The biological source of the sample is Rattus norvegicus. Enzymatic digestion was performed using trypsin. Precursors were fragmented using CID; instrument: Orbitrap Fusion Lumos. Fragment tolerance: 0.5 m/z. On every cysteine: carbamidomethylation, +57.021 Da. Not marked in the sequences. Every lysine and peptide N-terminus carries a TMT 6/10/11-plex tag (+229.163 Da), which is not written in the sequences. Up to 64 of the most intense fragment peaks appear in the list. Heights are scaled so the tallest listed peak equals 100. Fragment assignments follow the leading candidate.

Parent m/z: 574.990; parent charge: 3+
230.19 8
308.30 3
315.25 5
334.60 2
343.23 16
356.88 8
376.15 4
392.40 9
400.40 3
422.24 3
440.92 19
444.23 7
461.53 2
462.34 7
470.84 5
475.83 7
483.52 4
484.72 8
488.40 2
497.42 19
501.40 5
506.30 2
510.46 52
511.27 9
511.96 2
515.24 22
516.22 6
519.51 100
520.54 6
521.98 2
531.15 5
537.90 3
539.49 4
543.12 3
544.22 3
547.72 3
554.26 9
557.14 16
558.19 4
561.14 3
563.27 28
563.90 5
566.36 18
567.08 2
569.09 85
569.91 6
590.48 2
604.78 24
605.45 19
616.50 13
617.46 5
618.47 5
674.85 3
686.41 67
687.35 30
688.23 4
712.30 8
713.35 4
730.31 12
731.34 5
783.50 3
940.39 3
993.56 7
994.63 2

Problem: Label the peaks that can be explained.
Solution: 515.24: y4+, 730.31: y6+ +NT, 422.24: y7++ +L, 940.39: y8+ +P, 470.84: y8++, 519.51: y9++ +P, 343.23: b1+ +L, 686.41: b4+ +LTE, 783.50: b5+ +P, 392.40: b5++, 440.92: b6++ +P, 993.56: b7+ +L, 497.42: b7++, 554.26: b8++ +N, 604.78: b9++ +T, 356.88: y6-H2O++, 510.46: y9-H2O++, 315.25: a1+, 569.09: parent-H2O+++, 516.22: y4+ isotope, 687.35: b4+ isotope, 731.34: y6+ isotope, 994.63: b7+ isotope

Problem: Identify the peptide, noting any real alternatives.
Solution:
1) LLTEPPLNTPENR, confident, 99%

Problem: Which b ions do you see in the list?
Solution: b1, b4, b5, b6, b7, b8 and b9.